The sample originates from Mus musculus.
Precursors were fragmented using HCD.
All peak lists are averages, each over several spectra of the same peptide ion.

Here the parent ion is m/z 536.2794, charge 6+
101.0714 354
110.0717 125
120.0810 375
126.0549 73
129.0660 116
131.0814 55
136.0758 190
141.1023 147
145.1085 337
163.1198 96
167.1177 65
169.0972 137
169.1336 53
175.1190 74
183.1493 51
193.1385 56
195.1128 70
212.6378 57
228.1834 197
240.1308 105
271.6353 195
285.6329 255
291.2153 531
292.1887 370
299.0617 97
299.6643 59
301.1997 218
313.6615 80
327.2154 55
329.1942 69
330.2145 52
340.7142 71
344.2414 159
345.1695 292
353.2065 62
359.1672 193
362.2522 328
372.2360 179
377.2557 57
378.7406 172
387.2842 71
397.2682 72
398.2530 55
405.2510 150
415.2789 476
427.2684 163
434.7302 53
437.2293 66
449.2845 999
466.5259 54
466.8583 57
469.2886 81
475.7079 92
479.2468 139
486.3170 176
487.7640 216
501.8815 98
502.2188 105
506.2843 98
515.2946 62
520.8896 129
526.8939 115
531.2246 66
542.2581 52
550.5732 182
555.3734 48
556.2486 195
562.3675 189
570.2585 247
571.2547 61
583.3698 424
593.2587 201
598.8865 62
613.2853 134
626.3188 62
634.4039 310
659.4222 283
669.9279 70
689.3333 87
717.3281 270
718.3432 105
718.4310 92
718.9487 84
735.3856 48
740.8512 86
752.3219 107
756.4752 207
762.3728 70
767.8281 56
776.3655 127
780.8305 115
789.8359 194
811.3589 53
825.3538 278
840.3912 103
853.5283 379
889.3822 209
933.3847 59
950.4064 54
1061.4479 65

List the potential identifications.
#1 [iTRAQ4plex]-AHGC[Carbamidomethyl]FPEGRS[Phospho]PTGAQPAAAK[iTRAQ4plex]PPPLSAK[iTRAQ4plex] (confidence 98%)

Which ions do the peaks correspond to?
immonium Q 101.0714 | immonium H 110.0717 | immonium F 120.0810 | internal-GA 129.0660 | internal-PA-CO 141.1023 | cleaved tag 145.1085 | internal-PP-CO 167.1177 | internal-PA 169.0972 | internal-PP 195.1128 | internal-PAA 240.1308 | b4²⁺ 285.6329 | y1 291.2153 | y5²⁺ 330.2145 | y2-H2O 344.2414 | b2 353.2065 | b5²⁺ 359.1672 | y2 362.2522 | y6²⁺ 378.7406 | internal-PPPL 405.2510 | internal-AAK[iTRAQ4plex] 415.2789 | y7²⁺ 427.2684 | y3 449.2845 | internal-AAAK[iTRAQ4plex] 486.3170 | b13³⁺ 526.8939 | a4 542.2581 | b14³⁺ 550.5732 | y4 562.3675 | b4 570.2585 | b4 M+1 571.2547 | internal-PAAAK[iTRAQ4plex] 583.3698 | b15³⁺ 593.2587 | y9²⁺ 598.8865 | b10-H3PO4²⁺ 613.2853 | y10²⁺ 634.4039 | y5 659.4222 | y11²⁺ 669.9279 | a5 689.3333 | b5 717.3281 | b5 M+1 718.3432 | b13-H3PO4²⁺ 740.8512 | b12-H2O²⁺ 752.3219 | y6 756.4752 | b14-H3PO4²⁺ 776.3655 | b13-H2O²⁺ 780.8305 | b13²⁺ 789.8359 | b14²⁺ 825.3538 | b15-H3PO4²⁺ 840.3912 | y7 853.5283 | b15²⁺ 889.3822

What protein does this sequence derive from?
Interferon regulatory factor 2-binding protein 2 (Irf2bp2, E9Q1P8), residues 62 to 88.